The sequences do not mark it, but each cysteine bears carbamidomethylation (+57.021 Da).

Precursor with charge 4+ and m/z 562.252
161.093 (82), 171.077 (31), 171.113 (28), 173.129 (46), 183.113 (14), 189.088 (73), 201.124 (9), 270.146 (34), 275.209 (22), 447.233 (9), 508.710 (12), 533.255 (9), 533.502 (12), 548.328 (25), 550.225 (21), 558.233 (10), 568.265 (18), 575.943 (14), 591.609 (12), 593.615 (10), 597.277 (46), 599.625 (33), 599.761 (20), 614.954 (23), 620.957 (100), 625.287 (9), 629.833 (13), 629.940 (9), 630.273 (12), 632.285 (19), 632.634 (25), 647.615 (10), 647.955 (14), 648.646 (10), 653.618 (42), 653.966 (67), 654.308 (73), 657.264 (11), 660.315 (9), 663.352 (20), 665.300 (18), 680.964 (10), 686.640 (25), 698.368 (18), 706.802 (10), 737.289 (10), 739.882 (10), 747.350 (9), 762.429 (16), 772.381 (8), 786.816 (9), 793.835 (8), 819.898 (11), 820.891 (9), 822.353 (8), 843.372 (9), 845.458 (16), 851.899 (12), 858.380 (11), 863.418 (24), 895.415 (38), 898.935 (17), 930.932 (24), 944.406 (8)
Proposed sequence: STVASCM[Oxidation]HRQET[Phospho]VDCLKK 95%
Modifications: oxidation on M7 and phosphorylation on T12
Chemical formula: C86H149N28O34PS3
Theoretical neutral mass: 2244.9691 Da
Share of listed intensity explained: 38%
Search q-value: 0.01
Order not fixed by the main ion series: S1-T2, S5-M7, H8-T12, C15-L16
Ion assignments:
a2 161.093
b2-H2O 171.077
b2 189.088
b3-H2O 270.146
y2 275.209
y4 548.328
y10-H3PO4++ 629.833
y14+++ 629.940
y14+++ iso1 630.273
y15+++ 653.618
y5 663.352
y16+++ 686.640
y11-H3PO4++ 698.368
y11++ 747.350
y6 762.429
y7-H3PO4 845.458
y13-H3PO4++ 851.899
y14-H3PO4++ 895.415
y15-H3PO4++ 930.932
y14++ 944.406

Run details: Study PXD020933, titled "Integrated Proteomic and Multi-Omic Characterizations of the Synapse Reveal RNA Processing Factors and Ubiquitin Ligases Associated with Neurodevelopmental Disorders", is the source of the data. Organisms in this study: Homo sapiens and Mus musculus. Proteins were cut into peptides with trypsin. Instrument: Q Exactive, HCD.